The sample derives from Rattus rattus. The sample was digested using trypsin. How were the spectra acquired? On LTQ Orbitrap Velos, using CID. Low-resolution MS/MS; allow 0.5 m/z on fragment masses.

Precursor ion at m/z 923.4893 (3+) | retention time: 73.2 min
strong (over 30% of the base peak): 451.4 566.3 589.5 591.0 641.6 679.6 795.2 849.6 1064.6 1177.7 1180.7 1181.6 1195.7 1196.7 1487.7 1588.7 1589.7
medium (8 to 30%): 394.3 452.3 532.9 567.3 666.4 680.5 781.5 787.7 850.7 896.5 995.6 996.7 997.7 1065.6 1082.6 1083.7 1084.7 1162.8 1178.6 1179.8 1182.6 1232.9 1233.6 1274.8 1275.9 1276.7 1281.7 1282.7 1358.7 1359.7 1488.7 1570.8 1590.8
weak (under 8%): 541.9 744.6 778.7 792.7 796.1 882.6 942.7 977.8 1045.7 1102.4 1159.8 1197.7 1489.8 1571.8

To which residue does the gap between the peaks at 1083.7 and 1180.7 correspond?
With a residue mass of 97.1, proline (P) matches the gap of 97.0.

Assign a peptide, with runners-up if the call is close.
(+304.21)-M(+15.99)TLDTLSIYETPSM(+15.99)GLLDK(+304.21)
P(correct): 0.99

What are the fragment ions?
m/z 451.4: y(1)
m/z 541.9: b(7)^2
m/z 566.3: y(2)
m/z 567.3: y(2) M+1
m/z 591.0: y(8)^2
m/z 641.6: y(9)^2
m/z 666.4: b(3)
m/z 679.6: y(3)
m/z 680.5: y(3) M+1
m/z 744.6: b(10)^2
m/z 781.5: b(4)
m/z 787.7: y(11)^2
m/z 792.7: y(4)
m/z 795.2: b(11)^2
m/z 849.6: y(5)
m/z 850.7: y(5) M+1
m/z 882.6: b(5)
m/z 995.6: b(6)
m/z 1045.7: b(16)^2
m/z 1064.6: b(7)-H2O
m/z 1082.6: b(7)
m/z 1083.7: y(7)
m/z 1084.7: y(7) M+1
m/z 1102.4: b(17)^2
m/z 1177.7: b(8)-H2O
m/z 1178.6: b(8)-H2O M+1
m/z 1180.7: y(8)
m/z 1181.6: y(8) M+1
m/z 1195.7: b(8)
m/z 1196.7: b(8) M+1
m/z 1281.7: y(9)
m/z 1282.7: y(9) M+1
m/z 1358.7: b(9)
m/z 1359.7: b(9) M+1
m/z 1487.7: b(10)
m/z 1488.7: b(10) M+1
m/z 1570.8: b(11)-H2O
m/z 1571.8: b(11)-H2O M+1
m/z 1588.7: b(11)
m/z 1589.7: b(11) M+1

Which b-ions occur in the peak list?
b3, b4, b5, b6, b7, b8, b9, b10, b11, b16 and b17.

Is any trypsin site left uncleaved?
No.

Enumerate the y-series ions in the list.
y1, y2, y3, y4, y5, y7, y8, y9 and y11.